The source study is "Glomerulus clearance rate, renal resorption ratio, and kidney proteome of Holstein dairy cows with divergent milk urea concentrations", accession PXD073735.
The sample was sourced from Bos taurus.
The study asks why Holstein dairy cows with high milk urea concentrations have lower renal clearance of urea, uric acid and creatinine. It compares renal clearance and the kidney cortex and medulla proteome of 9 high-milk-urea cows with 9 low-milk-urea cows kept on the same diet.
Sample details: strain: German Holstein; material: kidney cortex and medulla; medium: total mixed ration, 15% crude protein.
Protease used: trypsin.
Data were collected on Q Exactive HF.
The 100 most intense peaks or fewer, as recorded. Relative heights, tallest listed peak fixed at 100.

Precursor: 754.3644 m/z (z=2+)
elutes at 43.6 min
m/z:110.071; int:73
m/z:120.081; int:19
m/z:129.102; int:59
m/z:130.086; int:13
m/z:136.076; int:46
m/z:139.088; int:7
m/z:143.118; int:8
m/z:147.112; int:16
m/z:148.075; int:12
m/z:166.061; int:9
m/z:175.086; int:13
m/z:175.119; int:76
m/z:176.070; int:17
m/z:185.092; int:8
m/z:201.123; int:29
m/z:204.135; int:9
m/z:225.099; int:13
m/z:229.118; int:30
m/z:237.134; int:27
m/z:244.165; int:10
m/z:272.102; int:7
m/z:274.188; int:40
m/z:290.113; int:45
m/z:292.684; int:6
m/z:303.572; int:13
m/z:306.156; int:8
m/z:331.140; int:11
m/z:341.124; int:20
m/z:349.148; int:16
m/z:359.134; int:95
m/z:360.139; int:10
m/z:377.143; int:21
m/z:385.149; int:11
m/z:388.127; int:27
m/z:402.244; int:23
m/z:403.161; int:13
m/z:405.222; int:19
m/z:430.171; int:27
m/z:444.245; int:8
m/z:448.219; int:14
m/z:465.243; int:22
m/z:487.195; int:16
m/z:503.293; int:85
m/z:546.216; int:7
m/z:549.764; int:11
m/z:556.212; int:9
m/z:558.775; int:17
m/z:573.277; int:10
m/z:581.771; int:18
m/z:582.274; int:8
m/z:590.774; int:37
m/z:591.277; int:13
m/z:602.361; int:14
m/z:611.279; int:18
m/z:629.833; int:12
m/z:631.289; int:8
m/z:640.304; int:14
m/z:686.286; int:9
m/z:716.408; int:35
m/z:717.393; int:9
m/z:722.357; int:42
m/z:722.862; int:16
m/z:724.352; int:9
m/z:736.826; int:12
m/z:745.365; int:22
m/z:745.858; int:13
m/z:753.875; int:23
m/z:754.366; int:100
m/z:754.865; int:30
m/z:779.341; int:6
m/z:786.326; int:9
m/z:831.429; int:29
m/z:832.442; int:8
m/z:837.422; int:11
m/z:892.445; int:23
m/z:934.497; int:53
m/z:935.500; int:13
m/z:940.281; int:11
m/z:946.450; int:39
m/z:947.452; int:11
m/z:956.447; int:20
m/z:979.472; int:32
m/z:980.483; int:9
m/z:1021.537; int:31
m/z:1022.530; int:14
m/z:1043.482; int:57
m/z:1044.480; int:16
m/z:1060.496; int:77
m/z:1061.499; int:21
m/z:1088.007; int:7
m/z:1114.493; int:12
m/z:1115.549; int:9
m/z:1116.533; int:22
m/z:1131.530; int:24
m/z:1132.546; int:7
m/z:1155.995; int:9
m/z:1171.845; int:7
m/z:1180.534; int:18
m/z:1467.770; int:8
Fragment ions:
- 110.071: immonium H
- 136.076: immonium Y
- 175.119: y1
- 237.134: b2
- 388.127: b3
- 448.219: y4
- 487.195: b4
- 556.212: b5-H2O
- 611.279: y5
- 724.352: y6
- 745.365: precursor-H2O++
- 754.366: precursor++
- 754.865: precursor++ isotope
- 934.497: y8
- 935.500: y8 isotope
- 1021.537: y9
- 1060.496: b9
- 1061.499: b9 isotope
Match: VHC(triox)VSPLLYESGR
How sure: fairly high
Modified residues: trioxidation on C3 | Chemical formula: C64H102N18O22S | Theoretical neutral mass: 1506.7137 Da | Precursor error: +0.4 ppm | Protein's organism: Bos taurus